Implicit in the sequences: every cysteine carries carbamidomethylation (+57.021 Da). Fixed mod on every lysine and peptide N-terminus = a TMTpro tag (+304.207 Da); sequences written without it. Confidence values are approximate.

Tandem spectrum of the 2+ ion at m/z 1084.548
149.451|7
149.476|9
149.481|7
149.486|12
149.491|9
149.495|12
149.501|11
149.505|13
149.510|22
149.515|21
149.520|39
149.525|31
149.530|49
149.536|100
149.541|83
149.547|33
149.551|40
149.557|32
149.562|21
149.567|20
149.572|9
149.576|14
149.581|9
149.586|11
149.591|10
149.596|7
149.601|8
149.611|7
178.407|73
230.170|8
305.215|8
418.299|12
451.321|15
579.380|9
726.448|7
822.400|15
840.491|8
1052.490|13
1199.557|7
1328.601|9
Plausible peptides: {"LCEDTEFENFQK": "90%"}
Intensity explained: 12%; Source protein: NEDD4-binding protein 2 (N4BP2, Q86UW6); Location: 1132-1143; Taxon: Homo sapiens; Order taken from the database: C2-D4, T5-E6
Annotated peaks:
tag ion: 305.215
b1: 418.299
y1: 451.321
y2: 579.380
y3: 726.448
b4: 822.400
y4: 840.491
b6: 1052.490
b7: 1199.557
b8: 1328.601

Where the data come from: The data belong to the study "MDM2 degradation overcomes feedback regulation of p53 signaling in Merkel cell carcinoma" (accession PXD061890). The origin of the sample is Homo sapiens. Digested with trypsin. Instrument used: Orbitrap Fusion Lumos. Fragmentation used: HCD.